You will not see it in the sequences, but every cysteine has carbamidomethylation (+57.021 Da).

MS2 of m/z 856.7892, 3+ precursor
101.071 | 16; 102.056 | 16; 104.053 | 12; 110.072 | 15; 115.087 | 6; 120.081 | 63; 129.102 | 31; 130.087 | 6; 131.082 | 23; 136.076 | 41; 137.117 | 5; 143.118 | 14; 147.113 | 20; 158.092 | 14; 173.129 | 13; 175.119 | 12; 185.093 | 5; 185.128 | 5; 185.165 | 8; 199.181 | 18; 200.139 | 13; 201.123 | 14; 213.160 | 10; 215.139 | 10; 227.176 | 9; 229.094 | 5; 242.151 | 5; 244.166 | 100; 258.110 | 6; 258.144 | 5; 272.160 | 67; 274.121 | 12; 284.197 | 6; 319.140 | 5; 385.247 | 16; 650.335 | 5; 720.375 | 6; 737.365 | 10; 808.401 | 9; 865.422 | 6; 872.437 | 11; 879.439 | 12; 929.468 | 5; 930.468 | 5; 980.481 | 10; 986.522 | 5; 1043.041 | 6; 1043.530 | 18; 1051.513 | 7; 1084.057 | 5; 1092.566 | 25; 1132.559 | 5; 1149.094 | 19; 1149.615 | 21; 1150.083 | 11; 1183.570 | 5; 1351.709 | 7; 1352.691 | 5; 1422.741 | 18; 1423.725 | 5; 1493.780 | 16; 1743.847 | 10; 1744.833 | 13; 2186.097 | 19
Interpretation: no confident match
Measured neutral mass: 2567.346 Da

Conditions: Species of origin: Gallus gallus. Conditions of this sample: material: mitotic chromosome scaffold; silac mix: SMC2 on versus SMC2 off. Protein cleavage by trypsin. The instrument in this experiment was LTQ Orbitrap Velos.